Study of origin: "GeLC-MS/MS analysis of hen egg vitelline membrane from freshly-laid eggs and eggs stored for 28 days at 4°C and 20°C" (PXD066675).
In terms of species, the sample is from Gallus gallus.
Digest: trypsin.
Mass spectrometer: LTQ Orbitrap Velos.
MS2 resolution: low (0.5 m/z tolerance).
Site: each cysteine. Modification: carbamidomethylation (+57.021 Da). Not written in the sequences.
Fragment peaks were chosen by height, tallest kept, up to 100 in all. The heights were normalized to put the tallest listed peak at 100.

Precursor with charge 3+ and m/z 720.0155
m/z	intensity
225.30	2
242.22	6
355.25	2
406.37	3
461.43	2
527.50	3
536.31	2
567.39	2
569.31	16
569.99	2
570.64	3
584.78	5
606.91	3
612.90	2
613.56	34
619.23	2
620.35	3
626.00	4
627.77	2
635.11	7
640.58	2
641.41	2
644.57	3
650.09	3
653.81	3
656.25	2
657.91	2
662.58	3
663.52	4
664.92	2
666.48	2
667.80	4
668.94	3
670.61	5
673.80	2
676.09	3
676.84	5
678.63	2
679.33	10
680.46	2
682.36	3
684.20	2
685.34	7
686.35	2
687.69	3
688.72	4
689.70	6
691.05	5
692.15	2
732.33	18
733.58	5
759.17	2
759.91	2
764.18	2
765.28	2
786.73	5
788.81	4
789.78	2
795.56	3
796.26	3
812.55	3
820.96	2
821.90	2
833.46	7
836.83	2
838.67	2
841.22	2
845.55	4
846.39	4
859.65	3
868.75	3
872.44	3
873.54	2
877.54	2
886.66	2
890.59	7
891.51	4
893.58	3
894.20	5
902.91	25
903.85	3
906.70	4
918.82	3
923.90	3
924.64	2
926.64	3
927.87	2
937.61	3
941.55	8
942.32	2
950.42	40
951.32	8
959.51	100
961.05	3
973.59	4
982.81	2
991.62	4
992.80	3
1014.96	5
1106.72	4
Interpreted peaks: {"y4": 569.31, "y5": 732.33, "y6": 833.46, "y11^2+": 653.81, "y15^2+": 902.91, "b2": 242.22, "b3": 355.25, "y7-H2O": 872.44, "b6-NH3": 679.33, "y16-H2O^2+ or y16-NH3^2+": 950.42, "b6-NH3 M+1": 680.46, "y7-H2O M+1": 873.54}
Best match: LQLNNLRAEDTGTYYCAR (99%)
PTMs: only the fixed ones; Monoisotopic mass: 2157.0273 Da; Precursor mass error: -1.2 ppm; Share of listed intensity explained: 25%; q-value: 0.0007; Measured neutral mass: 2157.025 Da